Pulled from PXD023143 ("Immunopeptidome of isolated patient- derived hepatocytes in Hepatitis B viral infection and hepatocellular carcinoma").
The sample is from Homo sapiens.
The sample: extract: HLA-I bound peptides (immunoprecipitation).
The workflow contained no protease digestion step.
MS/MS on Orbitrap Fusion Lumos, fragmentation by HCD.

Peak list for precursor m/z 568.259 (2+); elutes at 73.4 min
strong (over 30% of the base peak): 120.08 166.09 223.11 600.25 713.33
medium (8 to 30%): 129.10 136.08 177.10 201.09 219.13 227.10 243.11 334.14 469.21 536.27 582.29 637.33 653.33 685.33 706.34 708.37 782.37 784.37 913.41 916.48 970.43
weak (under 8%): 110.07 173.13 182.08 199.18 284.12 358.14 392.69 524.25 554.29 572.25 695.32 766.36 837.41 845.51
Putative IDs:
* MPEGGGALAEGF: 0.98
Molecular formula: C49H74N12O17S
Theoretical neutral mass: 1134.5016 Da
Bonds covered: 6 of 11
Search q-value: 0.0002
Protein's organism: Homo sapiens
Measured neutral mass: 1134.503 Da
Peak identities: immonium F (120.08), y1 (166.09), internal AE (201.09), y2 (223.11), internal PE (227.10), internal GGGA (243.11), internal PEG (284.12), y3-H2O (334.14), b3 (358.14), internal PEGGGA (469.21), y5 (536.27), a7 (572.25), b7 (600.25), a8 (685.33), b8-H2O (695.32), b8 (713.33), b9-H2O (766.36), b9 (784.37), b10 (913.41), b11 (970.43)